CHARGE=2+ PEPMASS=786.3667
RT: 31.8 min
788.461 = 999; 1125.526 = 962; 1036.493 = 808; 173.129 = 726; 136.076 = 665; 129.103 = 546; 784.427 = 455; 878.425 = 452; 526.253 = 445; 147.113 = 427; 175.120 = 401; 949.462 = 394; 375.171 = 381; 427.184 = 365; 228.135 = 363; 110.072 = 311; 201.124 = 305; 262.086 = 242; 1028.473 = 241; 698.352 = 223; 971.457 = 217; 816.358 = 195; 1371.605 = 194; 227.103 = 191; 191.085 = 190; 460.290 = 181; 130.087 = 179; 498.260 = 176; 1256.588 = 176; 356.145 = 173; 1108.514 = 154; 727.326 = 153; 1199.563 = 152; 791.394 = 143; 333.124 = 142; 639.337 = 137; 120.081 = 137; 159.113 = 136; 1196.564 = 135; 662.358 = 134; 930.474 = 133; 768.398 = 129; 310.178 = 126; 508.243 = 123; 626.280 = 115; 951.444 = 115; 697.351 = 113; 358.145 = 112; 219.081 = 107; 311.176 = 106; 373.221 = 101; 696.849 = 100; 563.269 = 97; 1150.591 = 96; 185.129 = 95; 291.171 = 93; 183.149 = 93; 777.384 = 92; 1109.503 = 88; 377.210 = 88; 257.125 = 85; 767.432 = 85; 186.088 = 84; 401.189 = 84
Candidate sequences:
1) SLDGYSASESDTIAR: 99%
Calculated mass: 1570.7111 Da; Precursor mass error: +4.9 ppm; Intensity explained: 30%; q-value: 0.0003; Neutral mass: 1570.719 Da; Order not shown by the fragments: S1-L2, E9-D11, T12-A14
What each peak is:
- y1+, 175.120
- y4+, 460.290
- y7+, 791.394
- y8+, 878.425
- y9+, 949.462
- y10+, 1036.493
- y11+, 1199.563
- y12+, 1256.588
- y13+, 1371.605
- b2+, 201.124
- a2+, 173.129
- immonium Y, 136.076
Likely also present: INM(+15.99)APGPFTSNDYK, 2+, precursor 785.86. Ions: y1+ 147.113, b2+ 228.135, y2+ 310.178, b3+ 375.171, y5+ 626.280, y6+ 727.326, y8+ 971.457, y9+ 1028.473, y10+ 1125.526, y11+ 1196.564

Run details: The proteins underwent trypsin digestion. Fragmentation by HCD.